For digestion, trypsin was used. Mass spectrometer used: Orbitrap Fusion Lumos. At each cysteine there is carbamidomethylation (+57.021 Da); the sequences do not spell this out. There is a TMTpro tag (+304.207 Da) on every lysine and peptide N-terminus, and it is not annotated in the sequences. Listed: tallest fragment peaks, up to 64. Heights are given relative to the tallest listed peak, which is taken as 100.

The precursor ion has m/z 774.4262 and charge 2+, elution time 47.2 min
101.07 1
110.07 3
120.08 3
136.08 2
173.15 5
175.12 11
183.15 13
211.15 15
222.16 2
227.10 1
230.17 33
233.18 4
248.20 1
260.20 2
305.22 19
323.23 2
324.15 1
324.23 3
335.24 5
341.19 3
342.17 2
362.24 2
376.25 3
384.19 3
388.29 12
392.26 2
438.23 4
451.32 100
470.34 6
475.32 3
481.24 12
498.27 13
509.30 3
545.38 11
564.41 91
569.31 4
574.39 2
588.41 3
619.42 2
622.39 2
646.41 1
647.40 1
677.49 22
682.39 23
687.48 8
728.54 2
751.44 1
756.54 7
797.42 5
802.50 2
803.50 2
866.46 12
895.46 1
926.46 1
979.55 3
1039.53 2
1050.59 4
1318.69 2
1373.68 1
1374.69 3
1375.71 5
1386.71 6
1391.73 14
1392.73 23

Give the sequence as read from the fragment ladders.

With m/z 774.4262 and charge 2+, the precursor has a neutral mass of 1546.838 Da.

In the y series, reading runs from the C-terminus and begins at water plus a proton (19.018):
y1 175.12: +156.10 = R
y? 498.27: +323.15 = a gap consistent with H + W
y? 569.31: +71.04 = A
y? 682.39: +113.08 = L/I
y? 797.42: +115.03 = D
y? 926.46: +129.04 = E
Delta mass, final y ion to intact peptide (MH+): 621.39 = a gap of unknown composition

b series, N-terminal residue first, counted from a proton (1.007):
b1 362.24: +361.23 = G with the terminal +304.21
b2 509.30: +147.06 = F
b3 622.39: +113.09 = L/I
b4 751.44: +129.05 = E
b5 866.46: +115.02 = D
b6 979.55: +113.09 = L/I
b7 1050.59: +71.04 = A

Result: GFLEDLA[323.15]R, incomplete where a mass is shown. Leu and Ile weigh the same, so both are written L.

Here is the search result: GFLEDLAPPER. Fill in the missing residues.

323.15: PPE, 323.148 by calculation
Its calculated mass is 1546.832 Da, and the precursor gives 1546.838.

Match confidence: 0.99
Marked peaks: Imm-F (120.08); y(1) (175.12); cleaved tag (305.22); b(1) (362.24); y(3)-NH3 (384.19); y(4)-NH3 (481.24); y(4) (498.27); b(2) (509.30); y(5) (569.31); b(3) (622.39); y(6) (682.39); b(4) (751.44); y(7) (797.42); b(5) (866.46); y(8) (926.46); b(6) (979.55); b(7) (1050.59)